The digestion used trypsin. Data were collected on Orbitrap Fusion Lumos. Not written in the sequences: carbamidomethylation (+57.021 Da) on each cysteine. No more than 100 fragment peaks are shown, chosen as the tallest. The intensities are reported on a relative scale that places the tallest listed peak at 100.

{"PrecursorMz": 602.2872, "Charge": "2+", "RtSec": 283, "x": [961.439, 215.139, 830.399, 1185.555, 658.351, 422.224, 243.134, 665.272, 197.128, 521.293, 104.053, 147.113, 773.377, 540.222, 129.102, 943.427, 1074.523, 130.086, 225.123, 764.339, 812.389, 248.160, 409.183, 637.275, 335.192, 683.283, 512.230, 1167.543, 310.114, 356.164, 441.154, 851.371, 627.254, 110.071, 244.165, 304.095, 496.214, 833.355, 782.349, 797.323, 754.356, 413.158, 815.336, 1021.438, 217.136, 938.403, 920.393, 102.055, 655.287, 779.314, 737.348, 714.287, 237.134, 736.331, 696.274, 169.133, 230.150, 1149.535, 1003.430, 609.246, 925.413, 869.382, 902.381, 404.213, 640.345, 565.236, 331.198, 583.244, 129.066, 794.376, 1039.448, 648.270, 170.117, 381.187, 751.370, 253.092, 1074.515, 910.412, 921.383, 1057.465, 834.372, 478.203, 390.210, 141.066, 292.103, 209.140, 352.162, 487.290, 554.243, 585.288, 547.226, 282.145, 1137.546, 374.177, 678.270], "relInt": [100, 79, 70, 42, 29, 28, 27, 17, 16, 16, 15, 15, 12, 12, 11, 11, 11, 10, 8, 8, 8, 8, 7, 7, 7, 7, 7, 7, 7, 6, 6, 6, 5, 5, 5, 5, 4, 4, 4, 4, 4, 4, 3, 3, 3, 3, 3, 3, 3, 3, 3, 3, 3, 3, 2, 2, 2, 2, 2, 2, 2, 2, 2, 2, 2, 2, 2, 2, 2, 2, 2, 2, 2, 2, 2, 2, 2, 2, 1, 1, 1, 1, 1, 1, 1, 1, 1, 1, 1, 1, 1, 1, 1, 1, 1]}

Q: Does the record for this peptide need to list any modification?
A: No, none to report.

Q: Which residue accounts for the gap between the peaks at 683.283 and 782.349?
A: The spacing comes out at 99.066. That corresponds to valine (V), residue mass 99.068.

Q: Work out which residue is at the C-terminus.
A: Lysine, i.e. K.

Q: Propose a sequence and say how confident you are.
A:
  ELMGDHVSSTK [confident]

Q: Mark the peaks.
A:
102.055  a1
104.053  imm(M)
110.071  imm(H)
129.102  y1-H2O
130.086  y1-NH3
147.113  y1
209.140  int. HV-CO
215.139  a2
225.123  b2-H2O
230.150  y2-H2O
237.134  int. HV
243.134  b2
248.160  y2
253.092  int. DH
304.095  int. MGD
310.114  int. GDH
335.192  y3
352.162  int. DHV
356.164  b3-H2O
374.177  b3
404.213  y4-H2O
409.183  int. GDHV
422.224  y4
441.154  int. MGDH
521.293  y5
640.345  y6-H2O
655.287  a6
658.351  y6
665.272  b6-H2O
683.283  b6
754.356  a7
764.339  b7-H2O
773.377  y7
782.349  b7
812.389  y8-H2O
830.399  y8
851.371  b8-H2O
869.382  b8
938.403  b9-H2O
943.427  y9-H2O
961.439  y9
1039.448  b10-H2O
1057.465  b10
1074.523  y10